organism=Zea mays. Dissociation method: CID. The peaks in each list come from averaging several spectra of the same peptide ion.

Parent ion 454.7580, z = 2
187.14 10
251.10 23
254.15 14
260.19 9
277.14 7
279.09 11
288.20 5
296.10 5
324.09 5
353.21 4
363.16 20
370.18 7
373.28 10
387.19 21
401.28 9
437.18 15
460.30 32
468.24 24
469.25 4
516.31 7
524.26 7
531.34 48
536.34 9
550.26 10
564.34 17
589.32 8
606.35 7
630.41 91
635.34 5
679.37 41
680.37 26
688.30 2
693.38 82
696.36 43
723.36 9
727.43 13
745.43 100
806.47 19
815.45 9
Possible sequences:
#1 YDVATVLK - confident, 99%
Order not fixed by the main ion series: T5-V6, L7-K8
Peak annotations: 251.10 (a2), 260.19 (y2), 279.09 (b2), 387.19 (int. DVAT), 460.30 (y4), 531.34 (y5), 630.41 (y6), 727.43 (y7-H2O), 745.43 (y7)